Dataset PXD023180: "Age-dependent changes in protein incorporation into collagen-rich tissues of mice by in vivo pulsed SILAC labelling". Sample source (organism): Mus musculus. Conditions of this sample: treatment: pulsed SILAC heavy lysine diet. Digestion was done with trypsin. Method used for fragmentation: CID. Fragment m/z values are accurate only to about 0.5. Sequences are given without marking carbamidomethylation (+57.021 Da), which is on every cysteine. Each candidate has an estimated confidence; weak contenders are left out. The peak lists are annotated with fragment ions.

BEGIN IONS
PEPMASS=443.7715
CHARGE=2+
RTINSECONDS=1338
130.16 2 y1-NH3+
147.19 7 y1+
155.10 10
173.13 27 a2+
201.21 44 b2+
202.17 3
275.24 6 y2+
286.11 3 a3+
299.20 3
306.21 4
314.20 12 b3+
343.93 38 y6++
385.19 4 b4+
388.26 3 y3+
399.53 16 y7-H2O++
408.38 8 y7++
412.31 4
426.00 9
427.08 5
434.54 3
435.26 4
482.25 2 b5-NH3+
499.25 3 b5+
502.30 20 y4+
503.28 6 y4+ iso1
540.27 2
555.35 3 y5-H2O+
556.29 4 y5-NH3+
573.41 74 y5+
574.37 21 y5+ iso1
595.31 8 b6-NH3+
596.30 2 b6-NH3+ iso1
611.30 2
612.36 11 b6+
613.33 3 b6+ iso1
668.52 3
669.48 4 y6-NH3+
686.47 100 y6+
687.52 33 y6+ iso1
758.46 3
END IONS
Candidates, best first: {"AEIANIKK": "99%"}
Modifications: none
Calculated monoisotopic mass: 885.5284 Da
Matched intensity: 90%
Protein: Keratin, type II cytoskeletal 1b (Krt77, Q6IFZ6)
Taxon: Mus musculus
Neutral mass: 885.528 Da
Order taken from the database: none